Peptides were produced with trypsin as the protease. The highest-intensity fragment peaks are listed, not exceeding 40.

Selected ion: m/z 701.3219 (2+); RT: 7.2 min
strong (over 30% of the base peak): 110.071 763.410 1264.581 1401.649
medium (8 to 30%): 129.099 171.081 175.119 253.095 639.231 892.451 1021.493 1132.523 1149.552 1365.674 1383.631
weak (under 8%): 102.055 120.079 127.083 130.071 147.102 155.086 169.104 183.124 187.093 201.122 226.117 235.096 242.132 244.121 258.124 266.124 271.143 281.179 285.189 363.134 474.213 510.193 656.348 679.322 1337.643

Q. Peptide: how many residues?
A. It contains 12 residues.

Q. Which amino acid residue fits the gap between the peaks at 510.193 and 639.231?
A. Observed 129.038, residue mass 129.043, matched to glutamate (E).

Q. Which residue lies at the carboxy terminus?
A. The residue is arginine (R).

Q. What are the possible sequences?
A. HDQEEPSGTVFR - firm

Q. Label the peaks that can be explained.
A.
102.055 → imm(E)
110.071 → imm(H)
120.079 → imm(F)
175.119 → y1
201.122 → internal TV
253.095 → b2
510.193 → b4
639.231 → b5
763.410 → y7
892.451 → y8
1021.493 → y9
1132.523 → y10-NH3
1149.552 → y10
1264.581 → y11